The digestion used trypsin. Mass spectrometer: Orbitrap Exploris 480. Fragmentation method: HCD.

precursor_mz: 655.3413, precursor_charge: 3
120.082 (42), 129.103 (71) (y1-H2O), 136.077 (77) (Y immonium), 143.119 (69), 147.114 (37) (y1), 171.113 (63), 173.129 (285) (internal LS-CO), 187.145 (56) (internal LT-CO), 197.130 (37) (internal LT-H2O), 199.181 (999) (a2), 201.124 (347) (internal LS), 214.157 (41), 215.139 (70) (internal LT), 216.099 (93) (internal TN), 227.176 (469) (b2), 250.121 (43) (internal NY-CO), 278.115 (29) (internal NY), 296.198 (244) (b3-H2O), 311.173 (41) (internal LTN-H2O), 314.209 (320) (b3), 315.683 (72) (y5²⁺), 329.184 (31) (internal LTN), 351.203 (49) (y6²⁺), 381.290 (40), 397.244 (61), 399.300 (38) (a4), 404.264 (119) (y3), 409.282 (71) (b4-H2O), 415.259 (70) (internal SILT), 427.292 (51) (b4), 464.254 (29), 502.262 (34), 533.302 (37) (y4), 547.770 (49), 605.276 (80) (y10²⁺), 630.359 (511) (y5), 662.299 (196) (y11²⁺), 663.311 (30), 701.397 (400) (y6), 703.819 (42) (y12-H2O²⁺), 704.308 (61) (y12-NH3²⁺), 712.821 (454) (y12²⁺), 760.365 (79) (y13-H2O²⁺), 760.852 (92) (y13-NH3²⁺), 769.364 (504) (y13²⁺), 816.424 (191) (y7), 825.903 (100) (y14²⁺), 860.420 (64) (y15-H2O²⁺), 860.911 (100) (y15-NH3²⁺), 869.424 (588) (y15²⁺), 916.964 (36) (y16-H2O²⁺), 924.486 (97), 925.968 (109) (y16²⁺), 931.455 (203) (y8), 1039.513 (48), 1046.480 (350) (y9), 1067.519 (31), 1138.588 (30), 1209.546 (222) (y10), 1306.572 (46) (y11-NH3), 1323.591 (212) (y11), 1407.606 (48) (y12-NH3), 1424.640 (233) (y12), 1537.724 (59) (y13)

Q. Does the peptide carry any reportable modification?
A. No modification to report.

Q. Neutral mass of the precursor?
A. Taking the proton mass 1.00728 off the m/z and then multiplying by 3 gives 1963.002 Da.

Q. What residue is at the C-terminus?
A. Lysine, i.e. K.

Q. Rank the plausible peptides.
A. ILSILTNYDDDAPETRK
P(correct): 99%

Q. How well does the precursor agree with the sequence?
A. Theoretical m/z 655.3372; mass error +6.2 ppm.

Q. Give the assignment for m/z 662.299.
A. m/z 662.299 corresponds to y11²⁺, i.e. the last 11 residues (NYDDDAPETRK), charge 2+.

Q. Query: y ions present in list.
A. y1, y3, y4, y5, y6, y7, y8, y9, y10, y11, y12, y13, y14, y15 and y16.

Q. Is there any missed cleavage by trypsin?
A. The chain stayed uncut after R16, which makes 1.